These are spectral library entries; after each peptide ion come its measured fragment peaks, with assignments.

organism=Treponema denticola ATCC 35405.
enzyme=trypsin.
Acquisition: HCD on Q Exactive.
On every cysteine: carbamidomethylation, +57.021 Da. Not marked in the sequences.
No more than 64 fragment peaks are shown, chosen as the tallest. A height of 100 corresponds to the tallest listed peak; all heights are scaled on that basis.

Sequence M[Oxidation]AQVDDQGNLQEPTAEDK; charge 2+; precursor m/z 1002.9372
1) 127.087 = 9%
2) 129.102 = 20% (y1-H2O)
3) 147.113 = 8% (y1)
4) 155.082 = 18% (b2-CH4SO)
5) 175.119 = 16%
6) 187.072 = 9%
7) 191.085 = 22% (a2)
8) 199.108 = 5%
9) 200.103 = 11%
10) 203.103 = 12%
11) 219.080 = 56% (b2)
12) 231.098 = 16%
13) 244.130 = 5% (y2-H2O)
14) 256.092 = 6%
15) 258.108 = 12%
16) 262.140 = 21% (y2)
17) 283.140 = 7% (b3-CH4SO)
18) 284.124 = 16%
19) 310.140 = 6%
20) 346.124 = 33%
21) 347.134 = 22% (b3)
22) 348.122 = 48%
23) 373.174 = 16% (y3-H2O)
24) 391.183 = 10% (y3)
25) 399.194 = 11%
26) 402.247 = 30%
27) 417.162 = 16% (internal TAED)
28) 447.192 = 5%
29) 462.220 = 19% (y4)
30) 470.188 = 9%
31) 488.200 = 10%
32) 514.215 = 18% (internal PTAED)
33) 517.277 = 5%
34) 563.269 = 8% (y5)
35) 642.310 = 14% (y6-H2O)
36) 643.262 = 6%
37) 660.321 = 100% (y6)
38) 737.360 = 31%
39) 738.362 = 32%
40) 750.330 = 6%
41) 771.354 = 19% (y7-H2O)
42) 789.362 = 18% (y7)
43) 852.386 = 6%
44) 853.387 = 9%
45) 900.393 = 12% (y8-NH3)
46) 917.426 = 7% (y8)
47) 959.467 = 5%
48) 981.428 = 10%
49) 982.431 = 14%
50) 1030.505 = 9% (y9)
51) 1096.456 = 11%
52) 1097.456 = 20%
53) 1201.572 = 14% (y11)
54) 1224.552 = 6%
55) 1225.554 = 16%
56) 1226.554 = 18%
57) 1312.596 = 5% (y12-NH3)
58) 1388.621 = 14%
59) 1389.619 = 21%
60) 1499.647 = 6%
61) 1500.663 = 6%
62) 1517.683 = 5%
63) 1559.671 = 7% (y14)
64) 1588.707 = 7%
Posterior probability: 0.90

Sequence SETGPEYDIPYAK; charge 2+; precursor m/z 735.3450
1) 120.081 = 9%
2) 126.055 = 10%
3) 127.087 = 7% (internal GP-CO)
4) 129.066 = 6%
5) 129.102 = 42% (y1-H2O)
6) 130.086 = 17% (y1-NH3)
7) 131.082 = 9% (internal TG-CO)
8) 136.076 = 23% (immonium Y)
9) 141.066 = 7% (internal TG-H2O)
10) 146.093 = 5%
11) 147.113 = 32% (y1)
12) 154.050 = 9%
13) 155.082 = 11% (internal GP)
14) 159.077 = 10% (internal TG)
15) 171.076 = 11%
16) 175.120 = 6%
17) 189.087 = 36% (a2)
18) 197.128 = 5%
19) 199.072 = 5% (b2-H2O)
20) 199.108 = 13% (internal PE-CO)
21) 200.139 = 7% (y2-H2O)
22) 213.087 = 9% (internal ET-H2O)
23) 216.098 = 9%
24) 217.082 = 41% (b2)
25) 218.150 = 26% (y2)
26) 227.103 = 26% (internal PE)
27) 231.098 = 6% (internal ET)
28) 233.128 = 14% (internal PY-CO)
29) 239.115 = 6%
30) 240.097 = 11%
31) 243.131 = 5%
32) 248.161 = 9%
33) 257.124 = 8%
34) 261.124 = 17% (internal PY)
35) 269.125 = 7%
36) 284.125 = 8% (internal GPE)
37) 300.121 = 7% (b3-H2O)
38) 304.163 = 7%
39) 310.177 = 9%
40) 332.161 = 17% (internal PYA)
41) 381.213 = 10% (y3)
42) 390.171 = 5%
43) 397.210 = 17%
44) 452.251 = 7%
45) 468.247 = 12%
46) 478.267 = 100% (y4)
47) 505.194 = 21% (internal PEYD)
48) 548.274 = 9% (y9++)
49) 562.211 = 5%
50) 581.330 = 8%
51) 591.352 = 15% (y5)
52) 618.278 = 6% (internal PEYDI)
53) 706.381 = 10% (y6)
54) 811.422 = 8%
55) 812.424 = 10%
56) 869.441 = 19% (y7)
57) 923.459 = 5%
58) 940.466 = 8%
59) 941.464 = 15%
60) 998.489 = 10% (y8)
61) 1054.554 = 12%
62) 1095.537 = 5% (y9)
63) 1165.580 = 5%
64) 1182.613 = 5%
Posterior probability: 0.99

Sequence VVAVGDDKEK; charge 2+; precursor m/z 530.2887
1) 120.081 = 3%
2) 129.102 = 48% (y1-H2O)
3) 130.086 = 8% (y1-NH3)
4) 136.076 = 5%
5) 143.118 = 27% (internal VA-CO)
6) 147.113 = 13% (y1)
7) 157.097 = 3% (internal VG)
8) 158.092 = 3%
9) 159.113 = 3%
10) 166.061 = 4%
11) 171.113 = 16% (internal VA)
12) 171.149 = 100% (a2)
13) 175.119 = 18%
14) 186.123 = 3%
15) 199.144 = 56% (b2)
16) 199.181 = 4%
17) 209.106 = 5%
18) 225.160 = 4%
19) 226.119 = 9%
20) 237.135 = 3%
21) 240.134 = 7%
22) 244.129 = 11% (internal DK)
23) 246.182 = 5%
24) 258.145 = 7% (y2-H2O)
25) 260.197 = 5%
26) 270.181 = 27% (b3)
27) 276.155 = 6% (y2)
28) 285.156 = 17%
29) 288.084 = 4% (internal GDD)
30) 290.146 = 4%
31) 323.135 = 3%
32) 339.204 = 2%
33) 355.162 = 3% (internal DKE-H2O)
34) 356.230 = 6%
35) 373.171 = 4% (internal DKE)
36) 380.156 = 5%
37) 384.225 = 2%
38) 386.242 = 4% (y3-H2O)
39) 387.151 = 5% (internal VGDD)
40) 395.701 = 4% (y7++)
41) 398.167 = 6%
42) 404.251 = 16% (y3)
43) 416.178 = 5% (internal GDDK)
44) 417.245 = 4%
45) 458.187 = 4%
46) 515.245 = 4%
47) 519.279 = 17% (y4)
48) 527.209 = 5%
49) 545.222 = 10%
50) 586.284 = 4%
51) 626.278 = 3%
52) 634.304 = 3% (y5)
53) 644.290 = 4%
54) 673.308 = 3%
55) 691.326 = 40% (y6)
56) 697.316 = 5%
57) 715.326 = 11%
58) 733.335 = 3%
59) 790.395 = 18% (y7)
60) 791.408 = 3%
61) 843.423 = 5% (y8-H2O)
62) 861.432 = 44% (y8)
63) 873.509 = 2%
64) 960.501 = 4% (y9)
Posterior probability: 0.99